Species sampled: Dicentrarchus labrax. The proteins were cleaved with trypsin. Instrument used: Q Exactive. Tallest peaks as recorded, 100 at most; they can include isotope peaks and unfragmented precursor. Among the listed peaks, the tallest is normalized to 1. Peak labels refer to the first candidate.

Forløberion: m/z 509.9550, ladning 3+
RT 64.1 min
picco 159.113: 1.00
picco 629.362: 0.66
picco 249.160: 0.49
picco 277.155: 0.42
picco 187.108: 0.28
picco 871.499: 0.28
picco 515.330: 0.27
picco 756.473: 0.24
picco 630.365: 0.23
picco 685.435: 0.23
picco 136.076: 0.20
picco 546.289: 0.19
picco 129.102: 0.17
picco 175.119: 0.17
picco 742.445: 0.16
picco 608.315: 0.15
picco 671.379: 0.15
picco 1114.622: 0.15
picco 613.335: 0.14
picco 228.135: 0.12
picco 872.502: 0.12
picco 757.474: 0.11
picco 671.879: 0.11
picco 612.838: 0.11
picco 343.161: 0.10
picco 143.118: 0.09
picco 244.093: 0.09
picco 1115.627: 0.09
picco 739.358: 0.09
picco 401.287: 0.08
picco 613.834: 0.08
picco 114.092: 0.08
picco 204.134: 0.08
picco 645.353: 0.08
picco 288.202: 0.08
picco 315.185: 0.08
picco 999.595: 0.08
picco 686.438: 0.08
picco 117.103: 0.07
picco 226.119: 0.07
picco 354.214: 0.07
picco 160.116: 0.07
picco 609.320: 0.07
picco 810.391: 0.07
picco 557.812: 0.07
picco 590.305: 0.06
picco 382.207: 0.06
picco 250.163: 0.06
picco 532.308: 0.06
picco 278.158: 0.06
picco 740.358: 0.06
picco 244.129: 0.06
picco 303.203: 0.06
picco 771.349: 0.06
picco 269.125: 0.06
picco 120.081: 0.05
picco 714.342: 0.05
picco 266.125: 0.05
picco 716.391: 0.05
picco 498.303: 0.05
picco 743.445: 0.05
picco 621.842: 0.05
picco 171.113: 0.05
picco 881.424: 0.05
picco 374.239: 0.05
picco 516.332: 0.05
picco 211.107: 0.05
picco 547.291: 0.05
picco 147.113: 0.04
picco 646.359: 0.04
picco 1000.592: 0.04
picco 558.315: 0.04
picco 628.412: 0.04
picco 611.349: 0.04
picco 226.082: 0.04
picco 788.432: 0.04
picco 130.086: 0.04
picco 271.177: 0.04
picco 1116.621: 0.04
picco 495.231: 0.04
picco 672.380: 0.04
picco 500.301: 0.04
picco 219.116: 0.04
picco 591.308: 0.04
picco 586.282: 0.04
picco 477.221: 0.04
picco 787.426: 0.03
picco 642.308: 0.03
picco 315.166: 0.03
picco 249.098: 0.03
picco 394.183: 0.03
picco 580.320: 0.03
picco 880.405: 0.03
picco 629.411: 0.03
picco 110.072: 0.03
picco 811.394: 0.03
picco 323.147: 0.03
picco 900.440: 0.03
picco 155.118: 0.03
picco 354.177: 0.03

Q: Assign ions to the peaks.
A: 175.119 y(1) +R; 288.202 y(2) +L; 401.287 y(3) +L; 515.330 y(4) +N; 628.412 y(5) +L; 685.435 y(6) +G; 756.473 y(7) +A; 871.499 y(8) +D; 999.595 y(9) +K; 500.301 y(9)(2+); 1114.622 y(10) +D; 557.812 y(10)(2+); 621.842 y(11)(2+) +Q; 671.379 y(12)(2+) +V; 187.108 b(2) +SV; 900.440 b(9); 271.177 y(2)-17; 498.303 y(4)-17; 612.838 y(11)-18(2+); 613.335 y(11)-17(2+); 159.113 a(2); 244.093 internal DAG; 315.166 internal KDA; 343.161 internal VQD; 160.116 a(2) iso1; 516.332 y(4) iso1; 558.315 y(10)(2+) iso1; 613.834 y(11)-17(2+) iso1; 629.411 y(5) iso1; 671.879 y(12)(2+) iso1; 672.380 y(12)(2+) iso2; 686.438 y(6) iso1; 757.474 y(7) iso1; 872.502 y(8) iso1; 1000.592 y(9) iso1; 1115.627 y(10) iso1

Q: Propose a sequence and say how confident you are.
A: SVVQDKDAGLNLLR
How sure: confident

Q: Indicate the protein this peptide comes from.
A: Vitellogenin domain-containing protein (apobb.1, A0A8C4GX89), residues 302 to 315 (other genes whose proteins hold it: 1).

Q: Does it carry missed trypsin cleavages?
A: The peptide has 1, after K6.

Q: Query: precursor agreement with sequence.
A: Calculation gives m/z 509.9545, hence an error of +1.0 ppm.

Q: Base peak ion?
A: The ion a(2) accounts for m/z 159.113: the first 2 residues (SV), charge 1+, minus CO.